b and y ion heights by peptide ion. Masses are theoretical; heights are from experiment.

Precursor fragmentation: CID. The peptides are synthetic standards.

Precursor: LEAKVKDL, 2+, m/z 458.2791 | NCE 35
- mz=243.134 int=0.440 b2
- mz=247.129 int=0.100 y2
- mz=271.171 int=0.010 b5(2+)
- mz=314.171 int=0.050 b3
- mz=335.218 int=0.020 b6(2+)
- mz=337.216 int=0.290 y6(2+)
- mz=375.224 int=0.090 y3
- mz=392.732 int=0.490 b7(2+)
- mz=401.737 int=0.380 y7(2+)
- mz=442.266 int=0.050 b4
- mz=474.292 int=0.120 y4
- mz=541.334 int=0.100 b5
- mz=602.387 int=0.110 y5
- mz=669.429 int=0.090 b6
- mz=673.424 int=1.000 y6
- mz=784.456 int=0.070 b7
- mz=802.467 int=0.180 y7

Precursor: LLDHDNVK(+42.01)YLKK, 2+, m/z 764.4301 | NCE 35
- mz=227.175 int=0.030 b2
- mz=275.208 int=0.130 y2
- mz=342.202 int=0.040 b3
- mz=354.669 int=0.060 b6(2+)
- mz=388.292 int=0.140 y3
- mz=404.203 int=0.020 b7(2+)
- mz=410.768 int=0.020 y6(2+)
- mz=467.790 int=0.100 y7(2+)
- mz=479.261 int=0.110 b4
- mz=489.256 int=0.270 b8(2+)
- mz=525.303 int=0.030 y8(2+)
- mz=551.355 int=0.300 y4
- mz=570.788 int=0.110 b9(2+)
- mz=593.833 int=0.580 y9(2+)
- mz=594.288 int=1.000 b5
- mz=627.330 int=0.120 b10(2+)
- mz=651.346 int=0.680 y10(2+)
- mz=691.377 int=0.250 b11(2+)
- mz=707.888 int=0.350 y11(2+)
- mz=708.331 int=0.310 b6
- mz=721.461 int=0.460 y5
- mz=807.400 int=0.160 b7
- mz=820.529 int=0.070 y6
- mz=934.572 int=0.520 y7
- mz=977.505 int=0.480 b8
- mz=1049.599 int=0.340 y8
- mz=1140.568 int=0.280 b9
- mz=1186.658 int=0.140 y9
- mz=1253.652 int=0.480 b10
- mz=1301.685 int=0.130 y10
- mz=1381.747 int=0.240 b11

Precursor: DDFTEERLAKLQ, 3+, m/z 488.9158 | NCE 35
- mz=147.076 int=0.030 y1
- mz=231.061 int=0.190 b2
- mz=260.160 int=0.020 y2
- mz=364.742 int=0.030 y6(2+)
- mz=378.130 int=0.060 b3
- mz=388.255 int=0.020 y3
- mz=429.264 int=0.180 y7(2+)
- mz=447.185 int=0.030 b7(2+)
- mz=459.293 int=0.050 y4
- mz=479.177 int=0.060 b4
- mz=493.785 int=0.090 y8(2+)
- mz=503.727 int=0.010 b8(2+)
- mz=544.309 int=0.540 y9(2+)
- mz=572.377 int=0.040 y5
- mz=603.293 int=0.020 b10(2+)
- mz=617.843 int=1.000 y10(2+)
- mz=659.836 int=0.050 b11(2+)
- mz=675.357 int=0.030 y11(2+)

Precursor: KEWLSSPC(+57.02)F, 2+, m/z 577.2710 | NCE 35
- mz=166.086 int=0.121 y1
- mz=258.145 int=0.106 b2
- mz=279.158 int=0.015 b4(2+)
- mz=326.117 int=0.061 y2
- mz=366.190 int=0.030 b6(2+)
- mz=414.716 int=0.015 b7(2+)
- mz=423.170 int=1.000 y3
- mz=444.224 int=0.303 b3
- mz=494.731 int=0.788 b8(2+)
- mz=510.202 int=0.636 y4
- mz=557.308 int=0.621 b4
- mz=597.234 int=0.242 y5
- mz=644.340 int=0.561 b5
- mz=710.318 int=0.136 y6
- mz=731.372 int=0.591 b6
- mz=828.425 int=0.045 b7
- mz=896.397 int=0.076 y7
- mz=988.456 int=0.682 b8

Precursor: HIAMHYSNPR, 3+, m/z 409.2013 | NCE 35
- mz=175.119 int=0.050 y1
- mz=227.118 int=0.010 b4(2+)
- mz=237.127 int=0.020 y4(2+)
- mz=251.150 int=0.280 b2
- mz=272.172 int=0.110 y2
- mz=295.647 int=0.990 b5(2+)
- mz=318.659 int=0.130 y5(2+)
- mz=322.187 int=0.120 b3
- mz=377.179 int=0.390 b6(2+)
- mz=386.215 int=0.230 y3
- mz=387.188 int=0.990 y6(2+)
- mz=420.695 int=0.070 b7(2+)
- mz=453.228 int=0.590 b4
- mz=473.247 int=1.000 y4
- mz=477.716 int=0.120 b8(2+)
- mz=488.227 int=0.860 y8(2+)
- mz=526.243 int=0.050 b9(2+)
- mz=544.769 int=0.820 y9(2+)
- mz=590.287 int=0.500 b5
- mz=636.310 int=0.880 y5
- mz=773.369 int=0.030 y6

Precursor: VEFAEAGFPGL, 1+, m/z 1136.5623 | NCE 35
- mz=433.245 int=0.010 y4
- mz=561.303 int=0.020 y6
- mz=647.304 int=0.020 b6
- mz=704.325 int=0.070 b7
- mz=851.393 int=1.000 b8
- mz=908.451 int=0.010 y9
- mz=948.446 int=0.030 b9
- mz=1005.468 int=0.030 b10

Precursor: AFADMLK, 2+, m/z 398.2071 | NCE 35
- mz=219.113 int=0.300 b2
- mz=290.150 int=0.030 b3
- mz=362.689 int=0.050 y6(2+)
- mz=391.237 int=0.020 y3
- mz=506.264 int=0.070 y4
- mz=577.301 int=1.000 y5
- mz=649.301 int=0.020 b6
- mz=724.370 int=0.040 y6

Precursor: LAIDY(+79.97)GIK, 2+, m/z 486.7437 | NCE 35
- mz=147.113 int=0.030 y1
- mz=185.128 int=0.270 b2
- mz=260.197 int=0.100 y2
- mz=298.213 int=0.040 b3
- mz=317.218 int=0.030 y3
- mz=394.683 int=0.360 y6(2+)
- mz=413.239 int=0.120 b4
- mz=430.202 int=0.030 y7(2+)
- mz=560.248 int=0.190 y4
- mz=656.269 int=0.020 b5
- mz=675.275 int=0.400 y5
- mz=713.291 int=0.020 b6
- mz=788.359 int=1.000 y6
- mz=826.375 int=0.040 b7
- mz=859.396 int=0.150 y7

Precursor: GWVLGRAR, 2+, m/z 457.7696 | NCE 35
- mz=175.119 int=0.160 y1
- mz=230.143 int=0.020 y4(2+)
- mz=244.108 int=1.000 b2
- mz=246.156 int=0.080 y2
- mz=286.685 int=0.130 y5(2+)
- mz=336.219 int=0.240 y6(2+)
- mz=343.176 int=0.420 b3
- mz=402.257 int=0.030 y3
- mz=429.259 int=0.110 y7(2+)
- mz=513.282 int=0.040 b5
- mz=572.363 int=0.340 y5
- mz=669.383 int=0.110 b6
- mz=671.431 int=0.170 y6
- mz=740.420 int=0.190 b7

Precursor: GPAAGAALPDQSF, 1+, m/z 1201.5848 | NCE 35
- mz=381.177 int=0.020 y3
- mz=425.214 int=0.030 b6
- mz=496.204 int=0.170 y4
- mz=593.257 int=0.890 y5
- mz=609.336 int=1.000 b8
- mz=706.388 int=0.650 b9
- mz=777.378 int=0.120 y7
- mz=821.415 int=0.240 b10
- mz=848.415 int=0.050 y8
- mz=905.436 int=0.170 y9
- mz=949.474 int=0.350 b11
- mz=976.473 int=0.140 y10
- mz=1036.506 int=0.390 b12
- mz=1047.510 int=0.050 y11
- mz=1144.563 int=0.030 y12